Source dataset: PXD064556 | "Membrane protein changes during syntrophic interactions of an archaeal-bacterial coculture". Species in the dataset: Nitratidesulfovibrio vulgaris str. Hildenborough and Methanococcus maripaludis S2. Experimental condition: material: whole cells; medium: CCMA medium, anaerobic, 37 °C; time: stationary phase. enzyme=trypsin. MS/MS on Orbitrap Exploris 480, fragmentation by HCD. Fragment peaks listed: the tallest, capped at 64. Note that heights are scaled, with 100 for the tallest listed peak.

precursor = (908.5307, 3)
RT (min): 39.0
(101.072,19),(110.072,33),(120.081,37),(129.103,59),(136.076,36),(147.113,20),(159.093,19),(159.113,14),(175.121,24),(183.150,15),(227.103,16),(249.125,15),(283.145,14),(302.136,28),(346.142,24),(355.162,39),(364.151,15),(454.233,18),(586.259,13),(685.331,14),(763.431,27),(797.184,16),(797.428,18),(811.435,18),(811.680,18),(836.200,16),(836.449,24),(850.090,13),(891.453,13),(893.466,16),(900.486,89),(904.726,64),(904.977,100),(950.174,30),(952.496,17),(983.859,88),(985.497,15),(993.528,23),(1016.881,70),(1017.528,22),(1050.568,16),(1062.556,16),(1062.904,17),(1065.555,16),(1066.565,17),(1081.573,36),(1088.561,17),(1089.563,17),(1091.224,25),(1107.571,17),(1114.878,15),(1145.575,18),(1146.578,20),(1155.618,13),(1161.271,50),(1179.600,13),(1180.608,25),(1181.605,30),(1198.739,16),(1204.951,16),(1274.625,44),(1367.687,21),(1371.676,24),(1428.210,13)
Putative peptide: KFGKIDVSLPIPHLLNLQVDSYVK
Posterior probability: 0.60
Observed mass: 2722.570 Da
Assignments:
(101.072,19) <immonium Q>,(110.072,33) <immonium H>,(120.081,37) <immonium F>,(129.103,59) <y1-H2O+>,(136.076,36) <immonium Y>,(147.113,20) <y1+>,(159.093,19) <none>,(159.113,14) <none>,(175.121,24) <none>,(183.150,15) <none>,(227.103,16) <none>,(249.125,15) <none>,(283.145,14) <none>,(302.136,28) <none>,(346.142,24) <none>,(355.162,39) <none>,(364.151,15) <none>,(454.233,18) <none>,(586.259,13) <none>,(685.331,14) <none>,(763.431,27) <y13++>,(797.184,16) <none>,(797.428,18) <none>,(811.435,18) <y14-NH3++>,(811.680,18) <none>,(836.200,16) <none>,(836.449,24) <none>,(850.090,13) <none>,(891.453,13) <none>,(893.466,16) <none>,(900.486,89) <none>,(904.726,64) <none>,(904.977,100) <none>,(950.174,30) <none>,(952.496,17) <none>,(983.859,88) <none>,(985.497,15) <none>,(993.528,23) <none>,(1016.881,70) <none>,(1017.528,22) <none>,(1050.568,16) <none>,(1062.556,16) <none>,(1062.904,17) <none>,(1065.555,16) <y9+>,(1066.565,17) <y9+ isotope>,(1081.573,36) <none>,(1088.561,17) <none>,(1089.563,17) <none>,(1091.224,25) <none>,(1107.571,17) <none>,(1114.878,15) <none>,(1145.575,18) <none>,(1146.578,20) <none>,(1155.618,13) <none>,(1161.271,50) <none>,(1179.600,13) <none>,(1180.608,25) <none>,(1181.605,30) <none>,(1198.739,16) <b11+>,(1204.951,16) <none>,(1274.625,44) <none>,(1367.687,21) <none>,(1371.676,24) <none>,(1428.210,13) <none>